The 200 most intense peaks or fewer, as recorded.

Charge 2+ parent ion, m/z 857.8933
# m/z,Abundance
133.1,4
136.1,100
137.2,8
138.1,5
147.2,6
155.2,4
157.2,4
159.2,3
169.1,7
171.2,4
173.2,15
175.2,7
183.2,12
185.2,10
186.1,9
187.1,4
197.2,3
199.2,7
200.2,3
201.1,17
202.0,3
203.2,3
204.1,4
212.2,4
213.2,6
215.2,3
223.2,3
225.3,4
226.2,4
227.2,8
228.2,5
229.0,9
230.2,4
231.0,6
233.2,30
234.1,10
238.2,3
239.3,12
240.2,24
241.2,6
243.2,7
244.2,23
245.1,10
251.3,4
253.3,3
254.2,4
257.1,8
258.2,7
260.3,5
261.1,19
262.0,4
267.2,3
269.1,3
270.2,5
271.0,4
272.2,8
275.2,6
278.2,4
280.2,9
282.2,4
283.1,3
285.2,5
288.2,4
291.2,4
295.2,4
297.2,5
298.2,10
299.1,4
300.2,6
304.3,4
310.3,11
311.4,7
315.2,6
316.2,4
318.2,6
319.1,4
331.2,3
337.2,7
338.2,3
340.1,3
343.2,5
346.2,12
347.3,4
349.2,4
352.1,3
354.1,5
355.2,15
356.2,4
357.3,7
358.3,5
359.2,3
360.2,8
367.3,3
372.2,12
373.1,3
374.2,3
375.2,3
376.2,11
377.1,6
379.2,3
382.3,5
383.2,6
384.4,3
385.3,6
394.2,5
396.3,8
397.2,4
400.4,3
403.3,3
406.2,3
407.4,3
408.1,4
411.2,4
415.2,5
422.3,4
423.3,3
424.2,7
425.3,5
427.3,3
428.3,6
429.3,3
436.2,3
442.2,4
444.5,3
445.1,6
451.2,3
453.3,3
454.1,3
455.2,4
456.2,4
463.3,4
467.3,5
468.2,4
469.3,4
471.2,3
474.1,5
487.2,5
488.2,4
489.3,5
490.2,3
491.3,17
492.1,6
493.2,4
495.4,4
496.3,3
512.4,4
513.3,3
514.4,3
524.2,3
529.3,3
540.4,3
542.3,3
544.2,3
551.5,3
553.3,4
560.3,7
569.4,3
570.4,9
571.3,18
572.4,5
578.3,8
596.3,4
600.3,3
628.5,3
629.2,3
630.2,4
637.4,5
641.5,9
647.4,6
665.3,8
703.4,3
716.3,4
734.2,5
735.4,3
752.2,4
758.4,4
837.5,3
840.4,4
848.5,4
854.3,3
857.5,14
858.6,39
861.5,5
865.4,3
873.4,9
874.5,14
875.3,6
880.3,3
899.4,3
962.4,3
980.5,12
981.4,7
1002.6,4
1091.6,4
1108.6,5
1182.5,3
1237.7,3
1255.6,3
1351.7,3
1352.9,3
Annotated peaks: y2 +KP = 244.2, y3 +Q = 372.2, y4 +D = 487.2, y5 +I = 600.3, y8 +SSS = 861.5, b2 +IS = 201.1, b7 = 854.3, y2-NH3 = 227.2, y3-NH3 = 355.2, b2-H2O = 183.2, b3-H2O = 346.2, a2 = 173.2, a5 = 596.3, immonium Y = 136.1, y3-NH3 iso1 = 356.2, y3 iso1 = 373.1
ID: ISYPYDDSSSIDQKP
Probability: 90%
Modified residues: none
Elemental formula: C75H111N17O29
Calculated mass: 1713.7734 Da
Backbone bonds with an ion: 6 of 14
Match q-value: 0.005
From protein: Apolipophorins (LOC408961, A0A7M7SQ18)
Position in protein: 955-969
Taxon: Apis mellifera

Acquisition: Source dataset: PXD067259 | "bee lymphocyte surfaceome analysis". The sample comes from Apis mellifera. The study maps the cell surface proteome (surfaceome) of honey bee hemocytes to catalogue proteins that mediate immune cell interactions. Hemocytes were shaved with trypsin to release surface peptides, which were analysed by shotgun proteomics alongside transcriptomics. Conditions of this sample: material: hemocytes; extract: cell-surface tryptic shaving peptides. Digestion: trypsin. MS/MS on Orbitrap Exploris 240, fragmentation by HCD. The fragment scans are low resolution (about ±0.5 m/z).